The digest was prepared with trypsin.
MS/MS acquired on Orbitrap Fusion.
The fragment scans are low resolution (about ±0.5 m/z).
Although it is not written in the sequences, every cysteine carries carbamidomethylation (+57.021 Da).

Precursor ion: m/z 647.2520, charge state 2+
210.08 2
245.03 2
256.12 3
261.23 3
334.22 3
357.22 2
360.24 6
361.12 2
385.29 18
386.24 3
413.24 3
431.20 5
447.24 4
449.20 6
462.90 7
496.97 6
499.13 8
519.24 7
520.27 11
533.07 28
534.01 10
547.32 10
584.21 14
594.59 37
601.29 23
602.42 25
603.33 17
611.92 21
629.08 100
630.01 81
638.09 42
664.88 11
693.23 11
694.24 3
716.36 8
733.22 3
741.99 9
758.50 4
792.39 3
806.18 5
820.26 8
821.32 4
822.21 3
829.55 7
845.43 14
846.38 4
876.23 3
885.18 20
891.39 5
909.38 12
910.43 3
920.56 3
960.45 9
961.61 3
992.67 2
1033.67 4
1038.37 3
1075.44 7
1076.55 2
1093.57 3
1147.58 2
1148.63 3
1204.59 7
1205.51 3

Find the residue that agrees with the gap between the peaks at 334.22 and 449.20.
The spacing of 114.98 matches aspartate (D), whose residue mass is 115.03.

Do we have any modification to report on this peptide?
No, there is none to report.

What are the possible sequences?
AALESEDEDDEA - 99%

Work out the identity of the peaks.
334.22: y3
449.20: y4
693.23: y6
909.38: y8
1038.37: y9
256.12: b3
385.29: b4
601.29: b6
716.36: b7
845.43: b8
960.45: b9
1075.44: b10
431.20: y4-H2O
891.39: y8-H2O
357.22: a4
638.09: precursor-H2O(2+)
386.24: b4 M+1
694.24: y6 M+1
846.38: b8 M+1
910.43: y8 M+1
961.61: b9 M+1
1076.55: b10 M+1